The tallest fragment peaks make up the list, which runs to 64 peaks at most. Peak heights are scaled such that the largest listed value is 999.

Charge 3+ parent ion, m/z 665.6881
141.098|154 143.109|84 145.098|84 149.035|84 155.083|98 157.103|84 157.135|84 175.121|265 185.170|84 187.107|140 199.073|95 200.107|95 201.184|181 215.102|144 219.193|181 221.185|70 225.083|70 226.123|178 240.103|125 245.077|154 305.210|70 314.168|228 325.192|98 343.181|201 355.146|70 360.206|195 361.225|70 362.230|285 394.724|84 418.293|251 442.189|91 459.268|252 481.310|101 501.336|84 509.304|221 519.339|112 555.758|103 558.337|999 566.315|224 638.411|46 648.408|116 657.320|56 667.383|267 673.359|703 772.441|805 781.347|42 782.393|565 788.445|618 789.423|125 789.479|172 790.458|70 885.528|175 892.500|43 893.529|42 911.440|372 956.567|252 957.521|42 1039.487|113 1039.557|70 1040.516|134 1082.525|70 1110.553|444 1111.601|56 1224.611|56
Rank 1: [iTRAQ8plex]-GFGTDEQAIVDVVANR, probability 0.99
Mods: an iTRAQ 8-plex tag on the N-terminus | Formula: C79[13C]7H139N24[15N]O29 | Precursor error: +2.5 ppm | Share of listed intensity explained: 57% | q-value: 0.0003 | Protein: Annexin A7 (ANXA7, P20073) | Location: 200-215 | Taxon: Homo sapiens | Precursor neutral mass: 1994.042 Da | Order not fixed by the main ion series: A14-N15
Matched peaks:
141.098|154 [none] 143.109|84 [none] 145.098|84 [none] 149.035|84 [none] 155.083|98 [none] 157.103|84 [none] 157.135|84 [none] 175.121|265 [y1] 185.170|84 [none] 187.107|140 [int(VD-CO)] 199.073|95 [none] 200.107|95 [none] 201.184|181 [none] 215.102|144 [int(VD)] 219.193|181 [none] 221.185|70 [none] 225.083|70 [none] 226.123|178 [none] 240.103|125 [none] 245.077|154 [int(DE)] 305.210|70 [none] 314.168|228 [none] 325.192|98 [none] 343.181|201 [none] 355.146|70 [none] 360.206|195 [y3] 361.225|70 [none] 362.230|285 [b1] 394.724|84 [none] 418.293|251 [none] 442.189|91 [none] 459.268|252 [y4] 481.310|101 [a2] 501.336|84 [none] 509.304|221 [b2] 519.339|112 [none] 555.758|103 [none] 558.337|999 [y5] 566.315|224 [b3] 638.411|46 [none] 648.408|116 [none] 657.320|56 [none] 667.383|267 [b4] 673.359|703 [y6] 772.441|805 [y7] 781.347|42 [none] 782.393|565 [b5] 788.445|618 [none] 789.423|125 [none] 789.479|172 [none] 790.458|70 [none] 885.528|175 [y8] 892.500|43 [none] 893.529|42 [none] 911.440|372 [b6] 956.567|252 [y9] 957.521|42 [none] 1039.487|113 [b7] 1039.557|70 [none] 1040.516|134 [none] 1082.525|70 [none] 1110.553|444 [b8] 1111.601|56 [none] 1224.611|56 [none]

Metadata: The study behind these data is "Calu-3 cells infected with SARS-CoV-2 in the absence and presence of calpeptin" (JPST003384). This one is from Homo sapiens. The study examines how the proteome of the human lung adenocarcinoma cell line Calu-3 changes on SARS-CoV-2 infection. Infection was done with and without calpeptin, a cysteine protease inhibitor that acts on the viral protease Mpro and on host cathepsin L and calpain. Each sample was fractionated, apparently by cation exchange, and the fractions were analysed by LC-MS/MS. Sample details: strain: Calu-3; material: cells. enzyme=trypsin. The instrument used was TripleTOF 5600.